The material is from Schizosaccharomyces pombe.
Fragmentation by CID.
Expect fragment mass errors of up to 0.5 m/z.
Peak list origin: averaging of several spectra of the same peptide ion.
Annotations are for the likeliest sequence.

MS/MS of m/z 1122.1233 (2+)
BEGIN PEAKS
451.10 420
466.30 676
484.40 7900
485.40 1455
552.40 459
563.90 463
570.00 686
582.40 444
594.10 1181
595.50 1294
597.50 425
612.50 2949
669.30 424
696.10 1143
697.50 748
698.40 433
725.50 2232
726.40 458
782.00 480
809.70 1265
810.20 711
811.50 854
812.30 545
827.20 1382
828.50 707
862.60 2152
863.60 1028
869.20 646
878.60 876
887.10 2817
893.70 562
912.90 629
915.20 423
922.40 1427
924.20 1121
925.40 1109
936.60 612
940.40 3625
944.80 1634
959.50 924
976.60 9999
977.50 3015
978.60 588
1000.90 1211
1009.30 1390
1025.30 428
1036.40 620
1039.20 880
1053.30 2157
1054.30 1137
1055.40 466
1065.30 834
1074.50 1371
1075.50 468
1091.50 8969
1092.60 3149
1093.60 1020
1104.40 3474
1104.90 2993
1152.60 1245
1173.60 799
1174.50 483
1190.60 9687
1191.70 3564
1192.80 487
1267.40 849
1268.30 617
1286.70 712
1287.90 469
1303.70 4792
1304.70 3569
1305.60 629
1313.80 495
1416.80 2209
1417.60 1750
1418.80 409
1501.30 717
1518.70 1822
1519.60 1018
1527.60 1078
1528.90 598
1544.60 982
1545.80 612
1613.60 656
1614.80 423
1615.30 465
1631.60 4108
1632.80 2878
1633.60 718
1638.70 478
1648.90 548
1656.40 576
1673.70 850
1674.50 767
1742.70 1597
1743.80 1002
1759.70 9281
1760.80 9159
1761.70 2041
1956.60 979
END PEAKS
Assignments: [(484.40, "y4"), (612.50, "y5 +Q"), (725.50, "y6 +L"), (862.60, "y7 +H"), (976.60, "y8 +N"), (1091.50, "y9 +D"), (1190.60, "y10 +V"), (1303.70, "y11 +I"), (1416.80, "y12 +L"), (1544.60, "y13 +Q"), (1673.70, "y14 +E"), (887.10, "y15++ +V"), (944.80, "y16++ +D"), (1009.30, "y17++ +E"), (827.20, "b7"), (940.40, "b8 +L"), (1053.30, "b9 +I"), (1152.60, "b10 +V"), (1267.40, "b11 +D"), (1518.70, "b13 +NH"), (1631.60, "b14 +L"), (1759.70, "b15 +Q"), (466.30, "y4-H2O"), (959.50, "y8-NH3"), (1074.50, "y9-NH3"), (1173.60, "y10-NH3"), (1286.70, "y11-NH3"), (552.40, "b5-H2O"), (810.20, "b7-NH3"), (922.40, "b8-H2O"), (1036.40, "b9-NH3"), (1742.70, "b15-NH3"), (485.40, "y4 isotope"), (726.40, "y6 isotope"), (863.60, "y7 isotope"), (977.50, "y8 isotope"), (1054.30, "b9 isotope"), (1075.50, "y9-NH3 isotope"), (1092.60, "y9 isotope"), (1174.50, "y10-NH3 isotope"), (1191.70, "y10 isotope"), (1268.30, "b11 isotope"), (1304.70, "y11 isotope"), (1519.60, "b13 isotope"), (1674.50, "y14 isotope"), (1743.80, "b15-NH3 isotope"), (1760.80, "b15 isotope")]
Peptide candidates: {"LIEDVEQLIVDNHLQPVLR": 0.98}
Mods: none
Formula: C100H167N27O31
Share of listed intensity explained: 73%
Bonds covered: 14 of 18
Taxon: Schizosaccharomyces pombe
Order taken from the database: P16-R19